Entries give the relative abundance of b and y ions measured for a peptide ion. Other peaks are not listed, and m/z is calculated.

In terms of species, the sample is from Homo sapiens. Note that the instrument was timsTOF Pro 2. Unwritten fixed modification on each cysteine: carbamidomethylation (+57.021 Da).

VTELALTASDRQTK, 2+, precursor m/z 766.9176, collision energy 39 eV
248.16 (34) (y2)
330.17 (33) (b3)
443.25 (10) (b4)
514.29 (83) (b5)
532.32 (76) (y4)
627.37 (18) (b6)
647.35 (23) (y5)
728.42 (4) (b7)
734.38 (38) (y6)
799.46 (4) (b8)
805.42 (100) (y7)
886.49 (35) (b9)
906.46 (46) (y8)
1001.51 (17) (b10)
1019.55 (62) (y9)
1090.59 (44) (y10)
1157.62 (32) (b11)
1203.67 (47) (y11)
1285.67 (5) (b12)
1332.71 (16) (y12)
1386.72 (33) (b13)
1433.76 (23) (y13)

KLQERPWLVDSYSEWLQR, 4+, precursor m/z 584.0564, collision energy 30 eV
303.18 (8) (y2)
409.71 (18) (y6++)
416.26 (14) (y3)
469.76 (18) (b7++)
499.29 (11) (b4)
526.31 (23) (b8++)
575.84 (42) (b9++)
602.34 (100) (y4)
633.35 (35) (b10++)
655.39 (11) (b5)
676.87 (87) (b11++)
731.38 (39) (y5)
758.40 (22) (b12++)
801.92 (16) (b13++)
818.42 (13) (y6)
866.44 (17) (b14++)
938.52 (21) (b7)
981.48 (37) (y7)
1051.60 (17) (b8)
1068.51 (8) (y8)
1150.67 (5) (b9)
1352.73 (9) (b11)
1515.80 (2) (b12)

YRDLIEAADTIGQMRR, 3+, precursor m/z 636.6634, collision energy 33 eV
431.23 (42) (b7++)
431.24 (100) (y7++)
435.20 (22) (b3)
462.26 (29) (y3)
488.75 (34) (y8++)
524.26 (53) (b9++)
548.28 (42) (b4)
574.78 (53) (b10++)
624.31 (37) (y11++)
631.32 (53) (b11++)
647.34 (31) (y5)
661.37 (14) (b5)
680.85 (38) (y12++)
737.40 (35) (y13++)
760.42 (14) (y6)
790.41 (25) (b6)
794.91 (51) (y14++)
861.45 (26) (b7)
861.47 (41) (y7)
867.44 (51) (b15++)
932.48 (51) (b8)
1047.51 (33) (b9)
1148.56 (18) (b10)

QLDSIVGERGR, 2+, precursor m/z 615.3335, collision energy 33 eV
242.15 (52) (b2)
357.18 (49) (b3)
388.24 (70) (y3)
444.21 (49) (b4)
557.29 (8) (b5)
574.31 (24) (y5)
656.36 (45) (b6)
673.37 (59) (y6)
786.46 (60) (y7)
873.49 (42) (y8)
988.52 (78) (y9)
1101.60 (100) (y10)